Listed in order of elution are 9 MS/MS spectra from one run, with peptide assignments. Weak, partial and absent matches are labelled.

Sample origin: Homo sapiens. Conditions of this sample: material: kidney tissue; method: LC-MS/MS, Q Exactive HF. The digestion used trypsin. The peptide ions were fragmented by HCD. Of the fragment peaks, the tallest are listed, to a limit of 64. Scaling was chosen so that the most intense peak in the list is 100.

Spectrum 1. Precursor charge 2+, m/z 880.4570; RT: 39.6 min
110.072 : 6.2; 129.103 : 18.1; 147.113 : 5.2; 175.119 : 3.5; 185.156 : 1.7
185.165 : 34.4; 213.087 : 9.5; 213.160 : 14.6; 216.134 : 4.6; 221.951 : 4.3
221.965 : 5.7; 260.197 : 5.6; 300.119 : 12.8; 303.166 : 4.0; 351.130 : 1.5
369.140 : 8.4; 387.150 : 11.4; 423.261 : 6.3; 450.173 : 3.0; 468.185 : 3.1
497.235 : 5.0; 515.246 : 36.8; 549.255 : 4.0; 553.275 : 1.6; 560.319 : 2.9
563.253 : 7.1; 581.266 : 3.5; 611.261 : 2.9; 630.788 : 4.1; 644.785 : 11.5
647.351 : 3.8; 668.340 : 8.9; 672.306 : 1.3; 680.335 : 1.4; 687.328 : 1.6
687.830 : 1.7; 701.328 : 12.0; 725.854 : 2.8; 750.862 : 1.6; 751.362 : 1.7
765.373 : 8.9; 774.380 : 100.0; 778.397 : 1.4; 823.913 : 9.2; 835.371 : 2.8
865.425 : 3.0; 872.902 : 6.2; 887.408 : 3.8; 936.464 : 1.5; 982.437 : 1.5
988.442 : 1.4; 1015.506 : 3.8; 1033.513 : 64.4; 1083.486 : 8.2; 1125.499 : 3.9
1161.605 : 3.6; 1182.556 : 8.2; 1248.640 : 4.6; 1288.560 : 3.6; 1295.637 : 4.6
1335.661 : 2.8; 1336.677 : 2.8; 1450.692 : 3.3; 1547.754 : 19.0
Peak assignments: 147.113 y1 +K, 260.197 y2 +L, 423.261 y3 +Y, 560.319 y4 +H, 647.351 y5 +S, 778.397 y6 +M, 865.425 y7 +S, 936.464 y8 +A, 1033.513 y9 +P, 1161.605 y10 +K, 1248.640 y11 +S, 668.340 y12++ +S, 1450.692 y13 +D, 725.854 y13++, 1547.754 y14 +P, 774.380 y14++, 823.913 y15++ +V, 213.160 b2 +IV, 750.862 b14++, 129.103 y1-H2O, 1015.506 y9-H2O, 765.373 y14-H2O++, 185.165 a2, 213.087 int(PD), 216.134 int(SK), 300.119 int(PDS), 303.166 int(SSK), 387.150 int(PDSS), 515.246 int(PDSSK), 611.261 int(PASMSH), 110.072 imm. H, 751.362 b14++ isotope
What it could be:
1. IVPDSSKPASMSHYLK: 0.99

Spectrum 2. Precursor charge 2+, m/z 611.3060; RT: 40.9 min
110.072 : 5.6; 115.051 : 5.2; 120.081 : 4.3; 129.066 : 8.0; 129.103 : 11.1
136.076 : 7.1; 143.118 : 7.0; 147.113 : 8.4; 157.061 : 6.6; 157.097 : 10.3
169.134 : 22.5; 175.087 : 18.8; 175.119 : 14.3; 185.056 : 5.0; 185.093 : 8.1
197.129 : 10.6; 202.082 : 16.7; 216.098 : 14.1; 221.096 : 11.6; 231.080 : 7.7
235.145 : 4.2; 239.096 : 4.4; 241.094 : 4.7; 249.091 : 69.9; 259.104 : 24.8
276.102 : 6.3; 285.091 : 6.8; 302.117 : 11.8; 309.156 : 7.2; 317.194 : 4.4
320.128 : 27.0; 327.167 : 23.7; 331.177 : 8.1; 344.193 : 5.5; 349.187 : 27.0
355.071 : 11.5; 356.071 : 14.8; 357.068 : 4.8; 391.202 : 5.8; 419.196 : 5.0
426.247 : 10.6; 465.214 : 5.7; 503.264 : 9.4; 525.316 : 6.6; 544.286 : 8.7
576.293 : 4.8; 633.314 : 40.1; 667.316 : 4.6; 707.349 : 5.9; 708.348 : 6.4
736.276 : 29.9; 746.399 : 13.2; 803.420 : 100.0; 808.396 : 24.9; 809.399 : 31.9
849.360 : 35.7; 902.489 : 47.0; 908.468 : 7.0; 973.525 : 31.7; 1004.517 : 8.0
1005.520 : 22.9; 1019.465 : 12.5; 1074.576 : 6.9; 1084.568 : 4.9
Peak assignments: 175.119 y1 +R, 317.194 y3 +AA, 576.293 y5 +QM, 633.314 y6 +G, 746.399 y7 +L, 803.420 y8 +G, 902.489 y9 +V, 973.525 y10 +A, 1074.576 y11 +T, 249.091 b2 +M[Oxidation]T, 320.128 b3 +A, 419.196 b4 +V, 185.093 b2-CH4SO, 231.080 b2-H2O, 302.117 b3-H2O, 221.096 a2, 391.202 a4, 129.103 int(VG-CO), 157.097 int(VG)
What it could be:
1. M[Oxidation]TAVGLGQMAAR: 0.99

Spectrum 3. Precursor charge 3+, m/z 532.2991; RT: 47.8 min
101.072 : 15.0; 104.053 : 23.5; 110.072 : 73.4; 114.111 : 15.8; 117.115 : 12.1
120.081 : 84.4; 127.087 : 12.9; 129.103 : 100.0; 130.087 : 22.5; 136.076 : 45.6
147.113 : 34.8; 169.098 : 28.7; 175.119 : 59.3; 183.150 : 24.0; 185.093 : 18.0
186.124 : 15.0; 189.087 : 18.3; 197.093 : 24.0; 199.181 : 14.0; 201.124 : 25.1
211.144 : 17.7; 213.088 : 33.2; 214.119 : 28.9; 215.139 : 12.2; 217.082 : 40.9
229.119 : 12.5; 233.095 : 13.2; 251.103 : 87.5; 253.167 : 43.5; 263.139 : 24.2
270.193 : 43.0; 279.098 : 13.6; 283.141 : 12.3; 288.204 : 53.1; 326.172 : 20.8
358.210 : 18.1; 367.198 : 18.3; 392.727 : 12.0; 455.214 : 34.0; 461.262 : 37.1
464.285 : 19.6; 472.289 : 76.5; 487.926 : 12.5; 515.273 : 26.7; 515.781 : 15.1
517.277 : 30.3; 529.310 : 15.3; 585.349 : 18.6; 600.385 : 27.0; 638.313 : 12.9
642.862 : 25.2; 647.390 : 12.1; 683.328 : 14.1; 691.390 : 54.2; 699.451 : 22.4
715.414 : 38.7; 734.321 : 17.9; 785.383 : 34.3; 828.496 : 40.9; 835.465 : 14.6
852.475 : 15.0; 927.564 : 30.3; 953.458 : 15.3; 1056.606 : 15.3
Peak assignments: 175.119 y1 +R, 288.204 y2 +I, 472.289 y4 +PS, 600.385 y5 +K, 699.451 y6 +V, 828.496 y7 +E, 927.564 y8 +V, 464.285 y8++, 1056.606 y9 +Q[Deamidated], 585.349 y10++ +L, 642.862 y11++ +D, 691.390 y12++ +P, 461.262 y12+++, 214.119 b2 +VN, 270.193 y2-H2O, 358.210 y3-NH3, 197.093 b2-NH3, 186.124 a2, 326.172 int(PDL), 455.214 int(PDLQ[Deamidated]), 683.328 int(PDLQ[Deamidated]VE)
What it could be:
1. VNPDLQ[Deamidated]VEVKPSIR: 0.99

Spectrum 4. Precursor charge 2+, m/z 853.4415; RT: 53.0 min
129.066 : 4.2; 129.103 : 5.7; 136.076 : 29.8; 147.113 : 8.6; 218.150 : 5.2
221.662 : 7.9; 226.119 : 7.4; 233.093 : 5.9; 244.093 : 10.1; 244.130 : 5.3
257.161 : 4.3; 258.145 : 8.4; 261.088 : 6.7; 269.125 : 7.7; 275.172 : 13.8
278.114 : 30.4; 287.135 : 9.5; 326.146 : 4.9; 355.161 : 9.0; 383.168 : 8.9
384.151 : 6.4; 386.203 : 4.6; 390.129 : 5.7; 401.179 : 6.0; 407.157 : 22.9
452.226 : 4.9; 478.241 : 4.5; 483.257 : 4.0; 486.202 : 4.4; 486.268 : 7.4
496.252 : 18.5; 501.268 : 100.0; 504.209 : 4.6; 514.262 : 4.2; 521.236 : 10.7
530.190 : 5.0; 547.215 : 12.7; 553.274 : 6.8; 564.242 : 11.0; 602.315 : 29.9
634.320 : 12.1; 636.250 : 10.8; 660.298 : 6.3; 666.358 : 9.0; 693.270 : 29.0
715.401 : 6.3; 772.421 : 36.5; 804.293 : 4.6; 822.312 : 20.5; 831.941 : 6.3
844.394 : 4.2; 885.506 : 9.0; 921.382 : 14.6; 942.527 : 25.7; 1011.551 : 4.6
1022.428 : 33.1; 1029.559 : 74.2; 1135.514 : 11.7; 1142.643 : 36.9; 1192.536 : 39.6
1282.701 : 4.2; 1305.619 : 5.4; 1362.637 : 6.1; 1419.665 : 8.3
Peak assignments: 147.113 y1 +K, 275.172 y2 +Q, 501.268 y4 +PE, 602.315 y5 +T, 715.401 y6 +L, 772.421 y7 +G, 885.506 y8 +L, 942.527 y9 +G, 1029.559 y10 +S, 1142.643 y11 +I, 278.114 b2 +YN, 407.157 b3 +E, 564.242 b4 +R[Deamidated], 496.252 b9++, 129.103 y1-H2O, 257.161 y2-H2O, 258.145 y2-NH3, 386.203 y3-H2O, 483.257 y4-H2O, 1011.551 y10-H2O, 1282.701 y12-NH3, 261.088 b2-NH3, 390.129 b3-NH3, 547.215 b4-NH3, 660.298 b5-NH3, 244.093 int(NE), 269.125 int(ER[Deamidated]-H2O), 287.135 int(ER[Deamidated]), 355.161 int(PEQ), 383.168 int(NER[Deamidated]-H2O), 401.179 int(NER[Deamidated]), 514.262 int(NER[Deamidated]I), 136.076 imm. Y
What it could be:
1. YNER[Deamidated]ISGLGLTPEQK: 0.99

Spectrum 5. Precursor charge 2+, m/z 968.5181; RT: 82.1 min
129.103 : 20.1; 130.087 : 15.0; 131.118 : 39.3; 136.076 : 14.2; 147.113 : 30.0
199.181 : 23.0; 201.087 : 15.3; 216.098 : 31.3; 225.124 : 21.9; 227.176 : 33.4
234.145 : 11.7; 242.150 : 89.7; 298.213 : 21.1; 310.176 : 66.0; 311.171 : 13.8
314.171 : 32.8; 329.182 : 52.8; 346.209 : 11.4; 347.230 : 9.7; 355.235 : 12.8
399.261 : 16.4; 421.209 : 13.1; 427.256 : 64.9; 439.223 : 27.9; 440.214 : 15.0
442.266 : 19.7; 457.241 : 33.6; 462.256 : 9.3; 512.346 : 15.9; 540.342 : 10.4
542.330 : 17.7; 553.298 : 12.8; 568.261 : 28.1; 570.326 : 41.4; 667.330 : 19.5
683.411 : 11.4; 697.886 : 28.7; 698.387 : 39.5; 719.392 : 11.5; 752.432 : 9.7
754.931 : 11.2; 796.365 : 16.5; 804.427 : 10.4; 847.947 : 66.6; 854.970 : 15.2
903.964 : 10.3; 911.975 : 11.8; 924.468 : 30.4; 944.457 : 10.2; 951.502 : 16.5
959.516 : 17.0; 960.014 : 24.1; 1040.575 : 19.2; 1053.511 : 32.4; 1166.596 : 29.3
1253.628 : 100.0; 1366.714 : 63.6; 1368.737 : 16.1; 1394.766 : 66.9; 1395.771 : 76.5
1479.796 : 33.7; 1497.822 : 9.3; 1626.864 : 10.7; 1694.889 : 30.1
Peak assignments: 147.113 y1 +K, 310.176 y2 +Y, 439.223 y3 +E, 568.261 y4 +E, 667.330 y5 +V, 924.468 y7 +KE, 1053.511 y8 +E, 1166.596 y9 +L, 1253.628 y10 +S, 1366.714 y11 +L, 1479.796 y12 +L, 804.427 y13++ +Q, 1694.889 y14 +S, 847.947 y14++, 911.975 y15++ +Q, 242.150 b2 +LQ, 329.182 b3 +S, 457.241 b4 +Q, 570.326 b5 +L, 683.411 b6 +L, 1497.822 b13, 1626.864 b14 +E, 129.103 y1-H2O, 130.087 y1-NH3, 421.209 y3-H2O, 225.124 b2-NH3, 311.171 b3-H2O, 440.214 b4-NH3, 553.298 b5-NH3, 752.432 b7-H2O, 542.330 a5, 959.516 prec-H2O++, 960.014 prec-NH3++, 199.181 int(LL-CO), 216.098 int(QS), 227.176 int(LL), 355.235 int(QLL), 442.266 int(SQLL), 136.076 imm. Y
What it could be:
1. LQSQLLSLEKEVEEYK: 0.80
2. LQSQLLSIEKEVEEYK: 0.15

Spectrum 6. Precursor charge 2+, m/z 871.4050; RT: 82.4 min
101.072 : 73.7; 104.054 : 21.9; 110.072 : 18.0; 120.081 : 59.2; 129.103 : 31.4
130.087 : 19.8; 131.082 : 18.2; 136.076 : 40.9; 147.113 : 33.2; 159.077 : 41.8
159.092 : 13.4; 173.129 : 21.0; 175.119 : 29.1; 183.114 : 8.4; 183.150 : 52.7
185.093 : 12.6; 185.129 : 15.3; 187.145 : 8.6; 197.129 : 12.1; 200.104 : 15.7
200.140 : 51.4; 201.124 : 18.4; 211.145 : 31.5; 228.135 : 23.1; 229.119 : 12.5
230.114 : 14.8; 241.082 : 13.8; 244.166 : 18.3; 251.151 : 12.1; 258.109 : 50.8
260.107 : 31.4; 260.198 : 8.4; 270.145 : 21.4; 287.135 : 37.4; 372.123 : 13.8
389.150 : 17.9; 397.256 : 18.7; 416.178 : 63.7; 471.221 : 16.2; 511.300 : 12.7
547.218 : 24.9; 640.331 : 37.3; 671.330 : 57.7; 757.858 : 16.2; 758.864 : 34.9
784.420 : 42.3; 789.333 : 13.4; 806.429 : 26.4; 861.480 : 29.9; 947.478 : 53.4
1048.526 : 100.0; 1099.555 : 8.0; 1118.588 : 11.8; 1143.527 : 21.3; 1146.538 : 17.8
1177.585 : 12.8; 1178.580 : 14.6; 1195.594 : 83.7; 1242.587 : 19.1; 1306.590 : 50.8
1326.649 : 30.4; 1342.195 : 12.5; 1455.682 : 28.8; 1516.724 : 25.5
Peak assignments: 147.113 y1 +K, 260.198 y2 +I, 397.256 y3 +H, 511.300 y4 +N, 671.330 y5 +C[Carbamidomethyl], 784.420 y6 +I, 947.478 y7 +Y, 1048.526 y8 +T, 1195.594 y9 +F, 1455.682 y11 +EM, 159.077 b2 +SA, 287.135 b3 +Q, 416.178 b4 +E, 547.218 b5 +M, 129.103 y1-H2O, 130.087 y1-NH3, 1177.585 y9-H2O, 131.082 a2, 200.104 int(AQ), 230.114 int(QE-CO), 251.151 int(HI), 258.109 int(QE), 389.150 int(QEM), 101.072 imm. Q, 104.054 imm. M, 110.072 imm. H, 120.081 imm. F, 136.076 imm. Y, 1178.580 y9-H2O isotope
What it could be:
1. SAQEMFTYIC[Carbamidomethyl]NHIK: 0.99

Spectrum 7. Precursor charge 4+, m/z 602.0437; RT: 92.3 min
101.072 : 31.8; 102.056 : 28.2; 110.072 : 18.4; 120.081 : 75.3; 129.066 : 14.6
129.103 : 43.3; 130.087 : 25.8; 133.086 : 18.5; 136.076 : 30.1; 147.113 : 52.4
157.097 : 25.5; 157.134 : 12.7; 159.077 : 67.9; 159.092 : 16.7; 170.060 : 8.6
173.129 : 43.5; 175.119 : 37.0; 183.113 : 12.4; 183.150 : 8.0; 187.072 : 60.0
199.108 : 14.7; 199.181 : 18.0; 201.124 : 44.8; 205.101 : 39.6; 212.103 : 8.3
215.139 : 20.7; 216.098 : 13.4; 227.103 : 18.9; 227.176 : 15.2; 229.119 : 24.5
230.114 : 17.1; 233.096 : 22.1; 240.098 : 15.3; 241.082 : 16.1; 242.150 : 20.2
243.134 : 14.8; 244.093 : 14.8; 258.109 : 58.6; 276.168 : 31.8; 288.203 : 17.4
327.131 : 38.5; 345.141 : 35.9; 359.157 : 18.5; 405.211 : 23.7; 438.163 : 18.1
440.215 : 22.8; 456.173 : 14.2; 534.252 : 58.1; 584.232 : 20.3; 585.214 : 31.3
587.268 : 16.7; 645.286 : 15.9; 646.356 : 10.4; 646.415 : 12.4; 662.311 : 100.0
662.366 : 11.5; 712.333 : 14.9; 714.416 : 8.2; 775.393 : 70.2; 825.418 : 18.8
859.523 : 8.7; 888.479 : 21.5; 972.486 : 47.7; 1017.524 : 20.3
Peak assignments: 175.119 y1 +R, 276.168 y2 +T, 405.211 y3 +E, 534.252 y4 +E, 662.311 y5 +Q, 775.393 y6 +L, 888.479 y7 +L, 1017.524 y8 +E, 187.072 b2 +DA, 258.109 b3 +A, 345.141 b4 +S, 587.268 b6 +LE, 645.286 y5-NH3, 240.098 b3-H2O, 327.131 b4-H2O, 440.215 b5-H2O, 159.077 a2, 230.114 a3, 173.129 int(SL-CO), 183.113 int(SL-H2O), 199.181 int(LL-CO), 201.124 int(SL), 215.139 int(LE-CO), 216.098 int(SQ), 227.176 int(LL), 242.150 int(QL), 243.134 int(LE), 244.093 int(QD), 359.157 int(TQE), 101.072 imm. Q, 102.056 imm. E
What it could be:
1. DAASLESQLQDTQELLQEETR with an M+1 precursor: 0.90

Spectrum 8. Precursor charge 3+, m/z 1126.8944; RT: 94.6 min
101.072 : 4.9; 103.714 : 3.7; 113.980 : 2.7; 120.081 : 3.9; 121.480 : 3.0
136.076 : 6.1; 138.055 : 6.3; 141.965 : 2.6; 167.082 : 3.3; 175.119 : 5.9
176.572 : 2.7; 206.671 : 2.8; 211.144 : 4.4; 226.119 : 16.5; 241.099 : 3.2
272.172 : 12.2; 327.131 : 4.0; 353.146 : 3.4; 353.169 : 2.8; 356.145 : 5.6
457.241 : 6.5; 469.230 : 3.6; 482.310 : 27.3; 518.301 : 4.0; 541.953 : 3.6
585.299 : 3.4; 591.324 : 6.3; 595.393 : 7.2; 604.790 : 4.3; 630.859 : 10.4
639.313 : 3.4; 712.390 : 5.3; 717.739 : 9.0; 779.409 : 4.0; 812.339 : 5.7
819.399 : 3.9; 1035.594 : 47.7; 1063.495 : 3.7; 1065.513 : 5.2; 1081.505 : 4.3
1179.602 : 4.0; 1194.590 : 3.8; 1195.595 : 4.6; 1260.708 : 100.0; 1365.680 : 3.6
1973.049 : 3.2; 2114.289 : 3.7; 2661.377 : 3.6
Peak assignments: 175.119 y1 +R, 272.172 y2 +P, 482.310 y4 +PL, 595.393 y5 +L, 1035.594 y9, 518.301 y9++, 1260.708 y11 +PQ, 630.859 y11++, 712.390 y12++ +Y, 457.241 b4, 585.299 b5 +Q, 819.399 b7 +AY, 327.131 b3-NH3, 639.313 b6-NH3, 1063.495 b9-NH3, 101.072 a1, 211.144 int(LP), 226.119 int(PQ), 120.081 imm. F, 136.076 imm. Y
What it could be:
1. QSQLQAYFNQMQIAESSYPQPSQQLPLPR with an M+1 precursor: 0.90

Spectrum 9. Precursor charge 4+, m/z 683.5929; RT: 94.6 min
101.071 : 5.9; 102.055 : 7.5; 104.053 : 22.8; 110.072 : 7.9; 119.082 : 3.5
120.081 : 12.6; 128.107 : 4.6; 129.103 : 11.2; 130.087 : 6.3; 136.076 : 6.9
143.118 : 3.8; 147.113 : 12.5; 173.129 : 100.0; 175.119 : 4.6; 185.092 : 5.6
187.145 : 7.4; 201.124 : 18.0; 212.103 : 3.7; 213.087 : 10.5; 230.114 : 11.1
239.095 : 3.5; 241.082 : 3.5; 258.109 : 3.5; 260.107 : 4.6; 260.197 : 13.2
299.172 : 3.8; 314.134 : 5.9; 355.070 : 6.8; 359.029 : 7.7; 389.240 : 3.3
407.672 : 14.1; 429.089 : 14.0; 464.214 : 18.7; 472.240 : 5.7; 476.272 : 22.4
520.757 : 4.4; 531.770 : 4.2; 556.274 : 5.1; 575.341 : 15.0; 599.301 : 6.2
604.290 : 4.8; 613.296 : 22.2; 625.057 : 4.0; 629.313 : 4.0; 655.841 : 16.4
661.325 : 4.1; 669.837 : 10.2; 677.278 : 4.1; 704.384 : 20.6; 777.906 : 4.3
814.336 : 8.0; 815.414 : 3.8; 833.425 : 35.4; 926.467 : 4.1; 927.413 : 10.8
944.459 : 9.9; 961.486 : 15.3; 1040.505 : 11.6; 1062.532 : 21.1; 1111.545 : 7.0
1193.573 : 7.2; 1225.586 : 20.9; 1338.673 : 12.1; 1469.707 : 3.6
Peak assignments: 147.113 y1 +K, 260.197 y2 +I, 389.240 y3 +E, 476.272 y4 +S, 575.341 y5 +V, 704.384 y6 +E, 833.425 y7 +E, 961.486 y8 +Q, 1062.532 y9 +T, 531.770 y9++, 1193.573 y10 +M, 201.124 b2 +SI, 129.103 y1-H2O, 130.087 y1-NH3, 815.414 y7-H2O, 944.459 y8-NH3, 472.240 y8-H2O++, 173.129 a2, 185.092 int(PD-CO), 212.103 int(TQ-H2O), 213.087 int(PD), 230.114 int(TQ), 258.109 int(QE), 299.172 int(IAGG), 314.134 int(PDT), 677.278 int(PDTYAE), 101.071 imm. Q, 102.055 imm. E, 104.053 imm. M, 110.072 imm. H, 136.076 imm. Y
What it could be:
1. SIPDTYAEHLIAGGLMTQEEVSEIK: 0.90